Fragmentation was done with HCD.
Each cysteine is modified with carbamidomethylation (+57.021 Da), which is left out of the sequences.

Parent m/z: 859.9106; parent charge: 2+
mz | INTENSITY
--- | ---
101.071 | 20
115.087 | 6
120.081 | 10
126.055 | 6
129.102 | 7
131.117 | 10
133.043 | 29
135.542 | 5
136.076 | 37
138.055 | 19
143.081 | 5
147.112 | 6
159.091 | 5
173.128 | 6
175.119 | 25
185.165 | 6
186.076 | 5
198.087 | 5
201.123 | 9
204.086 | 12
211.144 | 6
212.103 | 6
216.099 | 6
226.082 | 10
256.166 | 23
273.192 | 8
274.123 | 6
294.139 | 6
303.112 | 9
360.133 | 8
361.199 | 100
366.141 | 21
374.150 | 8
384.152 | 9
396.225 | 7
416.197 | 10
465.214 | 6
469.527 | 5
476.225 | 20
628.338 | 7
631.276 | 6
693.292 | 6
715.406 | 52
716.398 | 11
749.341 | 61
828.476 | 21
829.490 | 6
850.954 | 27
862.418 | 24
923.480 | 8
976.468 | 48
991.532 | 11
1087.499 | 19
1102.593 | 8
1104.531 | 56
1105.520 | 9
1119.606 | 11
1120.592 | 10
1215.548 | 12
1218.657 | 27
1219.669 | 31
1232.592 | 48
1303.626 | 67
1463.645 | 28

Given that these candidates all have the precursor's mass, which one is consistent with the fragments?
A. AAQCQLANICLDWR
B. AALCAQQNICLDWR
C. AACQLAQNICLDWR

Best fit: B

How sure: 99%
Assignments: y2 at 361.199; y10 at 1303.626; y5 at 749.341; y8 at 1104.531; y9 at 1232.592; y7 at 976.468; imm C(cam) at 133.043; y11 at 1463.645; y1 at 175.119; y6 at 862.418; b3 at 256.166; y3 at 476.225; imm Q at 101.071; y8-17 at 1087.499; y9-17 at 1215.548; b4 at 416.197; internal CAQ at 360.133; a2 at 115.087; internal LC at 274.123; b2 at 143.081; imm W at 159.091